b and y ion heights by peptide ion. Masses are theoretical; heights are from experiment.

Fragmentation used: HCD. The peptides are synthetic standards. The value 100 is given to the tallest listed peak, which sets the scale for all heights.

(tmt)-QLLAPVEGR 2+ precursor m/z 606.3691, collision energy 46
175.119=39 y1, 232.140=76 y2
358.229=100 b1, 361.183=8 y3
460.251=2 y4, 471.313=80 b2
557.304=22 y5, 584.397=63 b3
628.341=14 y6, 655.434=53 b4
741.425=11 y7, 752.487=1 b5
854.509=8 y8

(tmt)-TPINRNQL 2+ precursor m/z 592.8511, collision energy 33
260.160=3 y2, 331.218=100 b1
374.203=2 y3, 406.253=18 b5(2+)
427.746=5 y7(2+), 463.274=15 b6(2+)
527.304=25 b7(2+), 530.305=3 y4
541.355=22 b3, 644.347=4 y5
655.398=10 b4, 757.432=2 y6
811.499=1 b5, 854.484=78 y7

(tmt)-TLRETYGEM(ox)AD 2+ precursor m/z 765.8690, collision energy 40
134.045=12 y1, 205.082=18 y2
331.218=12 b1, 352.117=4 y3
415.750=7 b5(2+), 444.302=11 b2
497.282=6 b6(2+), 525.793=22 b7(2+)
590.314=100 b8(2+), 600.403=4 b3
663.832=6 b9(2+), 729.446=2 b4
830.493=3 b5, 993.557=3 b6
1050.578=7 b7, 1179.621=18 b8

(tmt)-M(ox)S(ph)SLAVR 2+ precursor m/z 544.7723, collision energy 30
175.119=100 y1, 274.187=27 y2
345.224=37 y3, 377.206=8 b1
458.309=8 y4, 544.204=12 b2
712.339=7 y6, 744.320=11 b4
815.357=14 b5, 914.426=13 b6

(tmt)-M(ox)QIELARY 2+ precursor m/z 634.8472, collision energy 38
182.081=13 y1, 338.182=7 y2
377.206=10 b1, 409.219=8 y3
505.264=14 b2, 522.303=100 y4
544.310=6 b7(2+), 618.348=8 b3
651.346=14 y5, 747.391=23 b4
764.430=13 y6, 860.475=7 b5
892.489=25 y7, 931.512=4 b6

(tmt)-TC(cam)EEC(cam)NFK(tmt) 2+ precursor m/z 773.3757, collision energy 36
331.218=62 b1, 376.276=100 y1
491.249=36 b2, 523.344=61 y2
620.291=64 b3, 637.387=41 y3
749.334=71 b4, 797.418=73 y4
909.364=42 b5, 926.460=55 y5
1023.407=85 b6, 1055.503=30 y6
1170.476=46 b7, 1215.534=63 y7

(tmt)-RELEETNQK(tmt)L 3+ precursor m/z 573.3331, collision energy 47
132.102=20 y1, 193.639=25 b1(2+)
258.161=40 b2(2+), 314.703=15 b3(2+)
379.224=75 b4(2+), 386.271=45 b1
443.745=70 b5(2+), 489.360=100 y2
494.269=25 b6(2+), 515.314=15 b2
551.291=20 b7(2+), 617.418=30 y3
628.398=10 b3, 731.461=15 y4
757.441=25 b4, 832.509=5 y5
886.483=15 b5, 1101.574=20 b7
1229.632=10 b8

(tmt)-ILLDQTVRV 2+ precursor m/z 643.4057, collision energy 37
118.086=1 y1, 274.187=9 y2
343.254=72 b1, 373.256=6 y3
456.338=38 b2, 474.303=4 y4
569.422=26 b3, 584.866=25 b8(2+)
602.362=100 y5, 684.449=97 b4
717.389=12 y6, 812.508=23 b5
830.473=17 y7, 913.556=19 b6
943.557=40 y8, 1012.624=6 b7

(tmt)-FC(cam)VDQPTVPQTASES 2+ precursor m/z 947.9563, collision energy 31
322.124=2 y3, 377.239=2 b1
494.209=6 y5, 537.269=5 b2
636.338=7 b3, 719.321=73 y7
751.365=35 b4, 879.423=45 b5
976.476=3 b6, 1016.490=4 y10
1077.524=35 b7, 1176.592=100 b8
1401.703=4 b10

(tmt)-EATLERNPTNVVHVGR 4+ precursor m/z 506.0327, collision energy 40
175.119=22 y1, 232.140=17 y2
234.638=25 y4(2+), 284.172=3 y5(2+)
331.209=37 y3, 359.213=9 b1
430.250=10 b2, 465.266=13 b6(2+)
468.268=68 y4, 489.778=1 y9(2+)
522.288=37 b7(2+), 531.298=18 b3
567.336=23 y5, 570.814=2 b8(2+)
621.338=18 b9(2+), 644.382=7 b4
666.405=4 y6, 678.359=100 b10(2+)
727.894=14 b11(2+), 773.424=6 b5
777.428=4 b12(2+), 780.448=5 y7
796.437=2 y14(2+), 831.955=3 y15(2+)
881.495=1 y8, 929.525=1 b6
978.548=1 y9, 1355.712=2 b10

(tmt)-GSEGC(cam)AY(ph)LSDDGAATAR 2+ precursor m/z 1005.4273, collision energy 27
175.119=16 y1, 246.156=6 y2
287.192=6 b1, 347.204=9 y3
374.224=8 b2, 418.241=8 y4
489.278=3 y5, 503.266=28 b3
546.299=100 y6, 560.288=5 b4
661.326=40 y7, 720.318=7 b5
776.353=4 y8, 791.356=6 b6
863.385=7 y9, 976.469=6 y10
1034.385=5 b7, 1147.469=7 b8
1219.499=3 y11, 1290.536=3 y12
1349.528=20 b10, 1464.555=39 b11
1507.588=10 y14, 1592.614=2 b13
1835.736=2 b16

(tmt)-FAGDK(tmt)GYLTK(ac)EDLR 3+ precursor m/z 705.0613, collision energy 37
175.119=17 y1, 288.203=100 y2
377.239=8 b1, 403.230=4 y3
448.276=4 b2, 489.295=2 b5(2+)
505.297=2 b3, 517.805=4 b6(2+)
532.273=1 y4, 599.337=11 b7(2+)
620.324=16 b4, 655.879=8 b8(2+)
702.378=1 y5, 706.403=7 b9(2+)
747.430=11 y10(2+), 791.456=4 b10(2+)
803.426=3 y6, 833.454=3 y12(2+)
855.977=3 b11(2+), 868.973=5 y13(2+)
913.490=22 b12(2+), 916.510=2 y7
970.032=3 b13(2+), 1136.595=2 y9
1197.667=1 b7

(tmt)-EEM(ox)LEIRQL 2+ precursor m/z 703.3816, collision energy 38
132.102=3 y1, 260.160=9 y2
359.213=38 b1, 416.262=23 y3
488.255=36 b2, 529.346=100 y4
573.805=13 b7(2+), 635.291=14 b3
637.834=4 b8(2+), 658.388=11 y5
748.375=11 b4, 771.472=9 y6
877.417=25 b5, 918.508=2 y7
990.502=3 b6, 1047.550=3 y8

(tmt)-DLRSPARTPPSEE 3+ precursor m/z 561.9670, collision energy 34
148.060=9 y1, 307.695=19 b3(2+)
345.197=72 b1, 351.211=9 b4(2+)
461.188=3 y4, 558.241=19 y5
670.352=100 y12(2+), 983.479=9 y9
1070.511=6 y10